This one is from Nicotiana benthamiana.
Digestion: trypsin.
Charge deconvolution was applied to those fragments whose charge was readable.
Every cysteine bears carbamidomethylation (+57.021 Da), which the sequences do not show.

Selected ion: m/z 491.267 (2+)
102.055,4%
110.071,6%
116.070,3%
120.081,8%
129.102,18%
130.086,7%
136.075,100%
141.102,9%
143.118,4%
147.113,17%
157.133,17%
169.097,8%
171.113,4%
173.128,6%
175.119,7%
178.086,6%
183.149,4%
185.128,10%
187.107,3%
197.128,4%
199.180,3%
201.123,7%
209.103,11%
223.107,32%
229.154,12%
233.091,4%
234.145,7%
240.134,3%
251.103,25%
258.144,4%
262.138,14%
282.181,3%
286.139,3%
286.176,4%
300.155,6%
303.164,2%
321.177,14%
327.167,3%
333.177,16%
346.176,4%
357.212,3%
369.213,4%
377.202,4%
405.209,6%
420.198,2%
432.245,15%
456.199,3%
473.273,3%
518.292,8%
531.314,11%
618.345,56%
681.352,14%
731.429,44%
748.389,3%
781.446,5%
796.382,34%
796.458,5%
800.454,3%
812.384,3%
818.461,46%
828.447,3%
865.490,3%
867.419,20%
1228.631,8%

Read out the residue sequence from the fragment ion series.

Neutral precursor mass: 980.519 Da, from m/z 491.267 at charge 2+.

The y series goes from the C-terminus, and its starting value is water plus a proton (19.018):
y1 147.113: +128.095 = K
y2 262.138: +115.025 = D
y3 333.177: +71.039 = A
y4 432.245: +99.068 = V
y5 531.314: +99.069 = V
y6 618.345: +87.031 = S
y7 731.429: +113.084 = L/I
y8 818.461: +87.032 = S
Whole peptide (MH+) minus the last y ion: 163.07 = Y

The matched peptide is YSISVVADK, calculated mass 980.518 Da. The ladders do not distinguish L from I.

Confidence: 0.99
Fragment ions: y1-H2O = 129.102 | y1-NH3 = 130.086 | imm(Y) = 136.075 | int VA-CO = 143.118 | y1 = 147.113 | int SV-H2O = 169.097 | int VA = 171.113 | int SI-CO = 173.128 | int SV = 187.107 | int SI = 201.123 | a2 = 223.107 | b2-H2O = 233.091 | b2 = 251.103 | y2 = 262.138 | int VAD = 286.139 | int SVV = 286.176 | y3 = 333.177 | b3-H2O = 346.176 | y7-H2O++ = 357.212 | y4 = 432.245 | y5 = 531.314 | y6 = 618.345 | y7 = 731.429 | y8-H2O = 800.454 | y8 = 818.461